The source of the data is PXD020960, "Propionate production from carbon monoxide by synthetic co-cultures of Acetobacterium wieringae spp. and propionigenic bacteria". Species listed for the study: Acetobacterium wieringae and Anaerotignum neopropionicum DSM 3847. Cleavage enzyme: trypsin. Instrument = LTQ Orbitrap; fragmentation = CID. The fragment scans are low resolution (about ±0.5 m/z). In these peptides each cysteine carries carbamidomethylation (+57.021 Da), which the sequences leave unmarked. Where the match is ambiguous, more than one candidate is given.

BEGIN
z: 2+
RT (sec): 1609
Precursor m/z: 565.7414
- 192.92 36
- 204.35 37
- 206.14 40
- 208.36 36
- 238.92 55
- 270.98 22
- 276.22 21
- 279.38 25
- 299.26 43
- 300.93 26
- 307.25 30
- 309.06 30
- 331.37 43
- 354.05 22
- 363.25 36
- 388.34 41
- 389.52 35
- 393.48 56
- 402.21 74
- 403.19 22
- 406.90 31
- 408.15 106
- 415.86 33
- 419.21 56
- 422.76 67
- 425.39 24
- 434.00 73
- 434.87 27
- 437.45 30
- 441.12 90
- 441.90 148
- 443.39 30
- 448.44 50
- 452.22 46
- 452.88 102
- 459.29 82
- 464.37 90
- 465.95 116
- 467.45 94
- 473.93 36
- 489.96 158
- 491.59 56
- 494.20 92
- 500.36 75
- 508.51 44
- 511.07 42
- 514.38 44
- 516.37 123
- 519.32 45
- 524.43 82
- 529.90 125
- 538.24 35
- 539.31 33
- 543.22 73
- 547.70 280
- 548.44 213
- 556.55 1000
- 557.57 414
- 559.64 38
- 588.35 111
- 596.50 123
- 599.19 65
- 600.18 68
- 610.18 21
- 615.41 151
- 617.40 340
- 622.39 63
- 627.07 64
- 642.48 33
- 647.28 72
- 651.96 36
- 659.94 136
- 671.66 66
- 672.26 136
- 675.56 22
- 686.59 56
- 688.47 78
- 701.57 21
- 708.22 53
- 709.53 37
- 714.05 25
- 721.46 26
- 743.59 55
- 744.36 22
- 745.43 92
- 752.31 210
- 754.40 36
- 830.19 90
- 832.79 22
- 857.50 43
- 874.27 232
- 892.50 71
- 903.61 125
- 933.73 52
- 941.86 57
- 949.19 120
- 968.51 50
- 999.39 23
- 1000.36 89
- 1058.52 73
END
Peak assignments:
y4: 443.39
y5 +A: 514.38
y6 +T: 615.41
y7 +G: 672.26
b4: 388.34
b5 +A: 459.29
b6 +G: 516.37
b7 +T: 617.40
b8 +A: 688.47
b9 +G: 745.43
b10 +F: 892.50
prec-H2O++: 556.55
Candidate: NGESAGTAGFGY, probability 99%
Modifications: none
Precursor mass error: +0.6 ppm
Bond coverage: 7 of 11
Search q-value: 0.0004
Measured neutral mass: 1129.468 Da